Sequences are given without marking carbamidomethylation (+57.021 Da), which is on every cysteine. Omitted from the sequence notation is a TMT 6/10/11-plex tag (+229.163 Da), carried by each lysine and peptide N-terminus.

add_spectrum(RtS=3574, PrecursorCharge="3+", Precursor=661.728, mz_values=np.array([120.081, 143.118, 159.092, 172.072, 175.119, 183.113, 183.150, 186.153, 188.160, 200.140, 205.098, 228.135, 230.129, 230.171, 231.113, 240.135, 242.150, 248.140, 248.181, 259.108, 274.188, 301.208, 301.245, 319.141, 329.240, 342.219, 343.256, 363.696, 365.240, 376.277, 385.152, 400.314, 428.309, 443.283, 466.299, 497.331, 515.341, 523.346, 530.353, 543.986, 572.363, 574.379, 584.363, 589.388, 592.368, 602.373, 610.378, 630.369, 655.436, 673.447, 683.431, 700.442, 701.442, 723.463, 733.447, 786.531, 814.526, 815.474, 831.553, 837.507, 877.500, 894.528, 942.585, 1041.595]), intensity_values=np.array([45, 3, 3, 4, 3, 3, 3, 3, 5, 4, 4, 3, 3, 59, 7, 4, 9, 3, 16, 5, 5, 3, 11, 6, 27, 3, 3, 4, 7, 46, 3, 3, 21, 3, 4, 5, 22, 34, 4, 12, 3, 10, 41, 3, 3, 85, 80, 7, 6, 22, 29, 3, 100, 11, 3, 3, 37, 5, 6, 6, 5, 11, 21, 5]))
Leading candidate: VVSSVLQFGNISFK - 99%
Mods: only the fixed ones; Bonds covered: 13 of 13; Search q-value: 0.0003
Fragment assignments: 120.081 [immonium F]; 172.072 [int(GN)]; 200.140 [int(NI-CO)]; 205.098 [int(FG)]; 228.135 [int(NI)]; 230.171 [cleaved tag]; 242.150 [int(LQ)]; 301.245 [a1]; 319.141 [int(FGN)]; 329.240 [b1]; 376.277 [y1]; 400.314 [a2]; 428.309 [b2]; 497.331 [b3-H2O]; 515.341 [b3]; 523.346 [y2]; 574.379 [a4]; 584.363 [b4-H2O]; 592.368 [y3-H2O]; 602.373 [b4]; 610.378 [y3]; 673.447 [a5]; 683.431 [b5-H2O]; 701.442 [b5]; 723.463 [y4]; 786.531 [a6]; 814.526 [b6]; 837.507 [y5]; 877.500 [y6-NH3]; 894.528 [y6]; 942.585 [b7]; 1041.595 [y7]

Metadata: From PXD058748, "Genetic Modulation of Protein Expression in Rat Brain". Sampled organism(s): Rattus norvegicus. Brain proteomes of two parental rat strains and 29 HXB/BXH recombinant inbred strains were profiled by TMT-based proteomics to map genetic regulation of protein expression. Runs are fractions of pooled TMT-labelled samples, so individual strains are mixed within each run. Sample details: material: whole brain. Protease for the digest: trypsin. Fragmentation: HCD; instrument: Orbitrap Fusion.